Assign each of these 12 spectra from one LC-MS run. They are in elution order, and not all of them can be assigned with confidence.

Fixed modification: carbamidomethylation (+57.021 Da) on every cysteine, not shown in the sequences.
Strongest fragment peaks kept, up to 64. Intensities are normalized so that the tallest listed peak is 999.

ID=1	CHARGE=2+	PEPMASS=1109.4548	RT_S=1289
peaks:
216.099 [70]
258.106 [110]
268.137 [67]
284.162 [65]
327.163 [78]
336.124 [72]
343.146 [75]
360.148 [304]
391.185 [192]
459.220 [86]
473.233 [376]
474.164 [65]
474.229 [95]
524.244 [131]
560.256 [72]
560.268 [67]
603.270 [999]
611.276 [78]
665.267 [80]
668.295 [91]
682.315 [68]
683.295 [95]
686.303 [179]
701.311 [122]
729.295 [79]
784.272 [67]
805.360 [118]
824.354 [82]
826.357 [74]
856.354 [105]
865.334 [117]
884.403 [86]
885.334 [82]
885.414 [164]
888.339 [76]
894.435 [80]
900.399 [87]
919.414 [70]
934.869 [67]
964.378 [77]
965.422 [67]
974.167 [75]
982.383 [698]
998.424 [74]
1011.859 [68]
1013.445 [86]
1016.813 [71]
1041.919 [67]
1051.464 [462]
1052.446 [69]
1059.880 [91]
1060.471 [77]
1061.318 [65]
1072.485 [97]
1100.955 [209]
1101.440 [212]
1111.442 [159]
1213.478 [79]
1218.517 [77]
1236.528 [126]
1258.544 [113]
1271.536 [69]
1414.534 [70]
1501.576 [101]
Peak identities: 216.099 b2, 360.148 b4, 473.233 b5, 560.268 b6, 603.270 y5, 686.303 y6-H3PO4, 701.311 b8-NH3, 784.272 y6, 805.360 b9, 824.354 y17-H3PO4++, 884.403 y8-H3PO4, 885.334 y7, 919.414 b11, 964.378 y8-H2O, 982.383 y8, 1013.445 y9-H3PO4, 1060.471 p-H3PO4++, 1100.955 p-NH3++, 1111.442 y9, 1218.517 b14-H2O, 1236.528 b14, 1258.544 y12-H3PO4
Candidates, best first:
#1 TNSGISSASGGSTEPTT(+79.97)PDSER (prob. 98%)
Formula: C83H137N26O43P
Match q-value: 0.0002

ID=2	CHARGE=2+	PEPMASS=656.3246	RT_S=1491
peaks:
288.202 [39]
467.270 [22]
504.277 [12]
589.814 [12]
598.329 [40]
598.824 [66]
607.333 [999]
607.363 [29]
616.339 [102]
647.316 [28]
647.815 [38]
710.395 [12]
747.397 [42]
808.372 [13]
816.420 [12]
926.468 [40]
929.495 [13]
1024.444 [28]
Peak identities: 288.202 y2, 467.270 b4-H3PO4, 504.277 y4, 607.333 p-H3PO4++, 647.316 p-H2O++, 647.815 p-NH3++, 710.395 b7-H3PO4, 747.397 y7, 808.372 b7, 816.420 y8-H3PO4, 926.468 b9-H3PO4, 929.495 y9-H3PO4, 1024.444 b9
Candidates, best first:
#1 RQLS(+79.97)SGVSEIR (prob. 98%)
Formula: C50H91N18O21P
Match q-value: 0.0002

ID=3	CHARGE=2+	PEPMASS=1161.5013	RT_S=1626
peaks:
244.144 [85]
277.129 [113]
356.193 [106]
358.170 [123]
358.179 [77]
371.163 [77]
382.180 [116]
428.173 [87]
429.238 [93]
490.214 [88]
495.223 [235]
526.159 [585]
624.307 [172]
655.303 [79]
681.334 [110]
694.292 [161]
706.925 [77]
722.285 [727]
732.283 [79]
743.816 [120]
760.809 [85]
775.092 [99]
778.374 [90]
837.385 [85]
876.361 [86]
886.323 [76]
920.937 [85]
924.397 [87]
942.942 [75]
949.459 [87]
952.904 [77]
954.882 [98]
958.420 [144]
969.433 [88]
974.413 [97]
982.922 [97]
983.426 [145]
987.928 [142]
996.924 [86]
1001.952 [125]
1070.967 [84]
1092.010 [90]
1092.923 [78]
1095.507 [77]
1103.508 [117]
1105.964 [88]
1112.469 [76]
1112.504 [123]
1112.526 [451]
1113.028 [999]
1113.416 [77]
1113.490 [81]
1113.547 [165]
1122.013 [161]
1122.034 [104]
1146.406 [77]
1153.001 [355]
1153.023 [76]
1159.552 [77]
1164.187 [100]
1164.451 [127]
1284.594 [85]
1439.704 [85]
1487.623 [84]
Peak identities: 244.144 b2, 358.170 y4, 495.223 y5, 526.159 b4, 624.307 b6-H3PO4, 694.292 a6, 722.285 b6, 778.374 b8-H3PO4, 837.385 y9, 876.361 b8, 974.413 b19-NH3++, 982.922 b19++, 983.426 b19++ iso1, 1112.526 p-H3PO4++, 1113.028 p-H3PO4++ iso1, 1153.001 p-NH3++
Candidates, best first:
#1 RSS(+79.97)DPVPGPPADTQPSASHPGGQ (prob. 45%)
#2 RS(+79.97)SDPVPGPPADTQPSASHPGGQ (prob. 40%)
Same sequence; the site is what is uncertain.

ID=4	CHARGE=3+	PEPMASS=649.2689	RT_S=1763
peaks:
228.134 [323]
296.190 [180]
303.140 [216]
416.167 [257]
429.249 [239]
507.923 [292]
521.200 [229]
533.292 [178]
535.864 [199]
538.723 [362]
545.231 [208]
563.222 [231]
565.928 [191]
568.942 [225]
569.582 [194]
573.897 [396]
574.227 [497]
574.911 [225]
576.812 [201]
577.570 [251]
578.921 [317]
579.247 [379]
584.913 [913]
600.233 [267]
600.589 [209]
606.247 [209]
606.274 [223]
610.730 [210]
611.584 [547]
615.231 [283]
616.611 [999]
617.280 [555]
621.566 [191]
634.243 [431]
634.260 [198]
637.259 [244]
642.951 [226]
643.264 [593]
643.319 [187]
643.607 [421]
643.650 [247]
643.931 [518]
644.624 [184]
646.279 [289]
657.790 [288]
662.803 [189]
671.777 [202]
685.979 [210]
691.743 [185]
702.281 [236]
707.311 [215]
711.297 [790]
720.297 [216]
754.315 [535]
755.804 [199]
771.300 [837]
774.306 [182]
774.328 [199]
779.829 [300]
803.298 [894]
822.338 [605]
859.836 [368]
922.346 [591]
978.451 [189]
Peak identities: 228.134 b2, 303.140 y2, 535.864 y13+++, 538.723 b9++, 579.247 b10-H2O++, 616.611 p-H3PO4+++, 634.243 y5, 643.264 p-H2O+++, 643.607 p-NH3+++, 754.315 y13-H3PO4++, 771.300 y6, 803.298 y13++, 822.338 b14++, 859.836 y14++, 978.451 b9-H3PO4
Candidates, best first:
#1 LNLSHS(+79.97)ETNVHDESHF (prob. 50%)
#2 LNLSHSET(+79.97)NVHDESHF (prob. 10%)
#3 LNLS(+79.97)HSETNVHDESHF (prob. 5%)
Same sequence; the site is what is uncertain.

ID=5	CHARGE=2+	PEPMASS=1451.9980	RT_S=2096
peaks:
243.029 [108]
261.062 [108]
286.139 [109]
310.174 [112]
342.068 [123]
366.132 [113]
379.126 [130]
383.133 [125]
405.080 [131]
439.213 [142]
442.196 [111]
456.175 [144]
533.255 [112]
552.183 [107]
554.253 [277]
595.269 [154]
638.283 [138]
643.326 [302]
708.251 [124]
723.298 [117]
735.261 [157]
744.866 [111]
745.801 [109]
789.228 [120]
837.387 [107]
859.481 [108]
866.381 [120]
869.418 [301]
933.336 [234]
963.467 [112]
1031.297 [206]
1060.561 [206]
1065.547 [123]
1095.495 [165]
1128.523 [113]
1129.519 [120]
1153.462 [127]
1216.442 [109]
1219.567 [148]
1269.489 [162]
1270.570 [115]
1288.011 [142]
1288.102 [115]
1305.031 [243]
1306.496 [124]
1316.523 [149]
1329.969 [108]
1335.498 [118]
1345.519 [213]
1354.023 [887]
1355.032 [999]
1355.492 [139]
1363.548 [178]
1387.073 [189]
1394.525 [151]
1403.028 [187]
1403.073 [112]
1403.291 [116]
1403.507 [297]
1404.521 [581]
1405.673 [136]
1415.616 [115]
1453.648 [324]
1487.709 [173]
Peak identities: 310.174 y2, 439.213 y3, 554.253 y4, 643.326 b7, 735.261 y5, 869.418 b9, 933.336 y7-H3PO4, 1031.297 y7, 1329.969 b23-H3PO4++, 1403.028 p-H3PO4++, 1415.616 b14-H3PO4
Candidates, best first:
#1 GLMAGGRPEGQYS(+79.97)EDEDT(+79.97)DT(+79.97)DEYK (prob. 75%)
#2 GLMAGGRPEGQY(+79.97)SEDEDT(+79.97)DT(+79.97)DEYK (prob. 5%)
Same sequence; the site is what is uncertain.

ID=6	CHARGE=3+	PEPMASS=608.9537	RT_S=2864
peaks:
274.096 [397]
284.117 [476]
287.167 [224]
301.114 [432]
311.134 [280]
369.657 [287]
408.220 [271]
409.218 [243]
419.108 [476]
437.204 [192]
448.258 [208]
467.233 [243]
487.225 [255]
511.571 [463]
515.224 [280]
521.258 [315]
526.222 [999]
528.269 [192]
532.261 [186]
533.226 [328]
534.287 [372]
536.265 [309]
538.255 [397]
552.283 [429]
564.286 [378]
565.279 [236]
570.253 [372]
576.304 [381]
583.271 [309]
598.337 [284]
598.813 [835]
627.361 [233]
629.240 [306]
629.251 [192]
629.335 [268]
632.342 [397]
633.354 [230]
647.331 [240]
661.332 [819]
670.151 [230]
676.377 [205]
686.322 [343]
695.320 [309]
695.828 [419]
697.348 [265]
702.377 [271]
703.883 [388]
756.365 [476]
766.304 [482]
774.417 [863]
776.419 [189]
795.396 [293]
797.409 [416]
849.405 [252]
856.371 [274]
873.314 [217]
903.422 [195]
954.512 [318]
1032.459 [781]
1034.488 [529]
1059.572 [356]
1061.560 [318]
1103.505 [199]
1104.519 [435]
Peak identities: 287.167 y3-H2O, 419.108 b4, 515.224 int(PAGMSA), 526.222 b9++, 564.286 y6, 576.304 p-H3PO4+++, 598.813 y11++, 629.240 b6, 633.354 int(PIHWV), 661.332 y7, 686.322 b13-H2O++, 695.320 b13++, 695.828 b13++ iso1, 703.883 y13++, 766.304 b7, 774.417 y8, 1059.572 y10
Candidates, best first:
#1 HGGS(+79.97)PIHWVLPAGMSAK (prob. 80%)

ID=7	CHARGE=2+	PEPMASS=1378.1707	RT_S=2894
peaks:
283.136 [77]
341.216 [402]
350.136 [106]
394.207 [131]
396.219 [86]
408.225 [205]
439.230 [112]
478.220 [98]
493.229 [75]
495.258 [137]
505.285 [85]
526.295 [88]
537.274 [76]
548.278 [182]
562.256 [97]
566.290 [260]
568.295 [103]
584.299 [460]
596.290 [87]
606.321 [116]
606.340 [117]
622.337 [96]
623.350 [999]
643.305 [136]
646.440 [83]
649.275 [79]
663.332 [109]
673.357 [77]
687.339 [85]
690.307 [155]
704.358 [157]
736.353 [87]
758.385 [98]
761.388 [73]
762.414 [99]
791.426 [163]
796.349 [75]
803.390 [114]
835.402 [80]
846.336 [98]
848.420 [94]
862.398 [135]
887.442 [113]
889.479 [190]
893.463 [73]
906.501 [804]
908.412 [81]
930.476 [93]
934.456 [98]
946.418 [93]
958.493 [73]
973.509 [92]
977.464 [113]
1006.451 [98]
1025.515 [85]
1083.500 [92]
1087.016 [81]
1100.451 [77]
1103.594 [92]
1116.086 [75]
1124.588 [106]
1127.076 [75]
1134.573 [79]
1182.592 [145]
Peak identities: 283.136 int(PAN), 341.216 y3, 408.225 int(PNPV), 526.295 y5, 566.290 int(PSVPAN), 606.321 y6-NH3, 623.350 y6, 643.305 b6-H2O, 791.426 y8-H2O, 803.390 b8, 889.479 y9-NH3, 906.501 y9
Candidates, best first:
#1 YDIPATAATATS(+79.97)PTPNPVPSVPANPPK isolated at M+1 (prob. 25%)
#2 YDIPATAATATSPT(+79.97)PNPVPSVPANPPK isolated at M+1 (prob. 20%)
#3 YDIPATAATATSPTPNPVPS(+79.97)VPANPPK isolated at M+1 (prob. 5%)
Same sequence; the site is what is uncertain.

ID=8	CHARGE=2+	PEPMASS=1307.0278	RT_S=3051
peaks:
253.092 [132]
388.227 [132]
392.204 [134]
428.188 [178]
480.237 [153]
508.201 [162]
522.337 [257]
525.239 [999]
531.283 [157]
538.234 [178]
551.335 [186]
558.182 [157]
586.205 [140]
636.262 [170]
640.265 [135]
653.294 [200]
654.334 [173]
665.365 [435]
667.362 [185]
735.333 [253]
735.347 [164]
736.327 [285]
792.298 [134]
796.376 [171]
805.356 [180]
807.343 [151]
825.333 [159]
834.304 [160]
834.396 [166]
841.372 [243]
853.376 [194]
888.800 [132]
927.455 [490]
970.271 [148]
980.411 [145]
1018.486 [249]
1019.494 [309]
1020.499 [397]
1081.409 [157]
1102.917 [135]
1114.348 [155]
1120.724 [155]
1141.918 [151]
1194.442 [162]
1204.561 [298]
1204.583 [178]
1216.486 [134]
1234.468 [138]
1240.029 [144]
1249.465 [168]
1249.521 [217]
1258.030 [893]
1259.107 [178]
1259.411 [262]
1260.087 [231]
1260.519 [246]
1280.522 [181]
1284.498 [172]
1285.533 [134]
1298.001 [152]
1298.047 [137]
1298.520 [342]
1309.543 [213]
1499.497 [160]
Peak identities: 428.188 y4, 525.239 y5, 636.262 y6-NH3, 653.294 y6, 665.365 b6, 736.327 y7-H2O, 841.372 y8, 927.455 b8, 1141.918 y20-NH3++, 1258.030 p-H3PO4++, 1298.001 p-H2O++, 1298.520 p-NH3++
Candidates, best first:
#1 LLSVHDFDFEGDS(+79.97)DDSTQPQGHS (prob. 85%)
Formula: C107H154N29O46P
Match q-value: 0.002

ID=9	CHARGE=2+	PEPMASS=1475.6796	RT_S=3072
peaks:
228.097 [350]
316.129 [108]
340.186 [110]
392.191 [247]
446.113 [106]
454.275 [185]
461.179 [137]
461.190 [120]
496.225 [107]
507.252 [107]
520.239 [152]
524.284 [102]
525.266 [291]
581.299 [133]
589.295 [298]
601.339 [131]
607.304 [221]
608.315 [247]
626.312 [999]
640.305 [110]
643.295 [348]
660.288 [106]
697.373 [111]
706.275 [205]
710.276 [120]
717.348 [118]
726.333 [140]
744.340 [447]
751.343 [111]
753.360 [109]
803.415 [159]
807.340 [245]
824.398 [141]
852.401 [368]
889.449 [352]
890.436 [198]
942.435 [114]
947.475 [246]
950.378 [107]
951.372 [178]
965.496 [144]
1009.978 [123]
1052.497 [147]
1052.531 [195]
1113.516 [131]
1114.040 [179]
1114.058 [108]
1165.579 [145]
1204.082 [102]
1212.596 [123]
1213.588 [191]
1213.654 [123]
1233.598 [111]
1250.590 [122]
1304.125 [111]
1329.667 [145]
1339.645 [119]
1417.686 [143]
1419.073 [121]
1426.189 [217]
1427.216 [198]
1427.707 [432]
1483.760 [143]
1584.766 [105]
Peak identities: 228.097 b3-H3PO4, 340.186 int(PEI), 454.275 y4, 525.266 b6-H3PO4, 601.339 y5, 626.312 b7-H3PO4, 643.295 int(PEISSE), 706.275 b7-H2O, 852.401 b9-H3PO4, 889.449 y8, 950.378 b9, 965.496 b10-H3PO4, 1052.531 y9, 1165.579 y10, 1204.082 y22-NH3++, 1212.596 y22++, 1304.125 y24-NH3++, 1339.645 y25-NH3++, 1426.189 p-H3PO4++
Candidates, best first:
#1 S(+79.97)SAISPTPEISSETPGYIYSSNFHAVK isolated at M+1 (prob. 40%)
#2 SSAIS(+79.97)PTPEISSETPGYIYSSNFHAVK isolated at M+1 (prob. 35%)
#3 SSAISPT(+79.97)PEISSETPGYIYSSNFHAVK isolated at M+1 (prob. 15%)
Same sequence; the site is what is uncertain.

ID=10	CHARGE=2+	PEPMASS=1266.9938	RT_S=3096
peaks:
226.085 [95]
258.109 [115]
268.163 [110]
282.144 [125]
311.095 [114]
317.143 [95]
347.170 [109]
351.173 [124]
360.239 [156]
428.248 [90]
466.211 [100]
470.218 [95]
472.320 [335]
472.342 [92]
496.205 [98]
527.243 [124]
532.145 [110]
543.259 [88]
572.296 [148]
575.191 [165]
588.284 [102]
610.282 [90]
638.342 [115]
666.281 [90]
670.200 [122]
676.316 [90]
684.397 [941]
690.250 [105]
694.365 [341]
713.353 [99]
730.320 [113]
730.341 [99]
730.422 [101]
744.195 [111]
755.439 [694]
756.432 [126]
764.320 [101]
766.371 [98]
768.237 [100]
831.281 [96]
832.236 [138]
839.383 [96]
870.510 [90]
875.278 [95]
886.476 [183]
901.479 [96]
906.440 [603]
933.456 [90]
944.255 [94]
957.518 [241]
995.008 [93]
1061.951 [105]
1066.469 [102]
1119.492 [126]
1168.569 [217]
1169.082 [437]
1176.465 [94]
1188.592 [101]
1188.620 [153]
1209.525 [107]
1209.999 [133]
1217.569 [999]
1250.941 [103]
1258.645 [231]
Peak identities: 472.320 y4, 532.145 b5, 684.397 y6, 755.439 y7, 832.236 b8-H3PO4, 886.476 y8, 957.518 y9, 1258.645 y12
Candidates, best first:
#1 GDDEDACS(+79.97)DTEATEAMAPDILAR (prob. 60%)
#2 GDDEDACSDT(+79.97)EATEAMAPDILAR (prob. 30%)
Same sequence; the site is what is uncertain.

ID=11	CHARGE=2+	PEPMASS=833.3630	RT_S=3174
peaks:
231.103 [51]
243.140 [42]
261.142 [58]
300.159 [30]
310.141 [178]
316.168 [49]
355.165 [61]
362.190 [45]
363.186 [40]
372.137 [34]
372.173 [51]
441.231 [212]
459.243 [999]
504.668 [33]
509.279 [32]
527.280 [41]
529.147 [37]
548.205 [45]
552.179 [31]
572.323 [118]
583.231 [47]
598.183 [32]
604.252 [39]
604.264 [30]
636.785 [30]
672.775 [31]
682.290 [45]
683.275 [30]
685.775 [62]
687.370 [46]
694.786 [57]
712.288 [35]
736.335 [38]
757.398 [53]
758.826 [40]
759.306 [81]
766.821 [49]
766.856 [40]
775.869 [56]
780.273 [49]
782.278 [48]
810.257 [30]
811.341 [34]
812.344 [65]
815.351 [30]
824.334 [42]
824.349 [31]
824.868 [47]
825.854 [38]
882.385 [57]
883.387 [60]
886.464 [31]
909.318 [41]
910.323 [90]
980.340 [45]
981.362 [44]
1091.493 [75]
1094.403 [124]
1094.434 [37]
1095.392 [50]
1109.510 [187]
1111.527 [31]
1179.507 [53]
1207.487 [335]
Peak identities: 261.142 y2, 355.165 b4-H3PO4, 362.190 y3, 441.231 y4-H2O, 459.243 y4, 572.323 y5, 682.290 b7-H3PO4, 757.398 y7, 780.273 b7, 811.341 b8-H3PO4, 824.349 p-H2O++, 824.868 p-NH3++, 882.385 b9-H3PO4, 883.387 b9-H3PO4 iso1, 886.464 y8, 909.318 b8, 980.340 b9, 1094.403 b10, 1109.510 b11-H3PO4, 1207.487 b11
Candidates, best first:
#1 VEGS(+79.97)PTEEANLPTEL (prob. 90%)
#2 VEGSPT(+79.97)EEANLPTEL (prob. 5%)
Same sequence; the site is what is uncertain.
Formula: C67H109N16O31P
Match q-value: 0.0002

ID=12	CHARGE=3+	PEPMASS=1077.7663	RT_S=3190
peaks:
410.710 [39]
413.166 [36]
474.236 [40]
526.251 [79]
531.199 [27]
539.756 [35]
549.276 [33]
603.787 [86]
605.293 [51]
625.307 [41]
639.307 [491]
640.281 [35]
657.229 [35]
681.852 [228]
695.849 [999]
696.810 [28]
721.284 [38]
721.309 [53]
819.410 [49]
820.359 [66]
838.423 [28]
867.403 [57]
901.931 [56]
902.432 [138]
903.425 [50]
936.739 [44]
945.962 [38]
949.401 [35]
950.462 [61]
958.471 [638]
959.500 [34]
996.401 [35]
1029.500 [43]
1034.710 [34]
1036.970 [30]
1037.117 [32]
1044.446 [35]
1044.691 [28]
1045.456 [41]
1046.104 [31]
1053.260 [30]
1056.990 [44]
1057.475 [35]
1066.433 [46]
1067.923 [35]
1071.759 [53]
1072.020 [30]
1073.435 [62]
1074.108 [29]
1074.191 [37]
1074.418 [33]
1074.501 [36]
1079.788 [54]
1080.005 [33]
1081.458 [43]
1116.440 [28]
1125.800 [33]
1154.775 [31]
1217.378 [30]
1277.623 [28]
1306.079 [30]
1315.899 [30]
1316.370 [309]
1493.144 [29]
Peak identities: 413.166 int(PEDA), 474.236 b9++, 526.251 int(PEDAI), 539.756 b10++, 603.787 b11++, 639.307 b12++, 695.849 b13++, 819.410 b8, 901.931 b17++, 958.471 b18++, 1071.759 p-H2O+++, 1277.623 b12, 1316.370 y11
Candidates, best first:
#1 M(+15.99)LPHAPGVQMQAIPEDAIPEES(+79.97)GDEDEDD (prob. 85%)
Formula: C130H200N33O57PS2
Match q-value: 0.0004

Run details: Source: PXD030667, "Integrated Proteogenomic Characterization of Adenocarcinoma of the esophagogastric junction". The biological source of the sample is Homo sapiens. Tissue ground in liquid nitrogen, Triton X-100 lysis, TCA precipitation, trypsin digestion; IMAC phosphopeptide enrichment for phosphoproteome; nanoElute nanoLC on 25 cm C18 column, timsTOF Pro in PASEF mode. Protein cleavage by trypsin.